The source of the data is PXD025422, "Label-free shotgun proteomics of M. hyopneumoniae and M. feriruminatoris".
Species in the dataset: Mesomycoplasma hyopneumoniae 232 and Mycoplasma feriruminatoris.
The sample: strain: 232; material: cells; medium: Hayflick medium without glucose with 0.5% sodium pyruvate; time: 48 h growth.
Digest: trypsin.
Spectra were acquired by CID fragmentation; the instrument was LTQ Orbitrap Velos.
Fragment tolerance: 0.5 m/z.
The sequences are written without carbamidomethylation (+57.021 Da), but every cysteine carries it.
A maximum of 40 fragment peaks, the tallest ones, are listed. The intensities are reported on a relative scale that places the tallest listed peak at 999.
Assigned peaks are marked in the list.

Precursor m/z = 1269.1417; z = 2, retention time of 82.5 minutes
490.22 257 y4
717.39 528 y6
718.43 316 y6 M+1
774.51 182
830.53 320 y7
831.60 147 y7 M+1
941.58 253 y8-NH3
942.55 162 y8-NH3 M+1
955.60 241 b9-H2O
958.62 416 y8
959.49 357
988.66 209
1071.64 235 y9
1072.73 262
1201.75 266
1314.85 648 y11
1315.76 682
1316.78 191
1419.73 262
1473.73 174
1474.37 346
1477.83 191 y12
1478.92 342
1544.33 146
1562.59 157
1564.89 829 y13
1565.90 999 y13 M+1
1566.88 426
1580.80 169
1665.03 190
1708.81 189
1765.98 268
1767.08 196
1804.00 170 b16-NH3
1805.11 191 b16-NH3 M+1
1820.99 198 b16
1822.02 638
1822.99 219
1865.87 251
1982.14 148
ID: SVQEISETVSYNEIQINITNQK [fairly confident, 90%]
Chemical formula: C108H177N29O41 | Precursor error: +1.2 ppm | Intensity explained: 49% | Bonds covered: 8 of 21 | Protein match: Trigger factor (tig, Q601G9) | Position in protein: 394-415 | Neutral mass: 2536.269 Da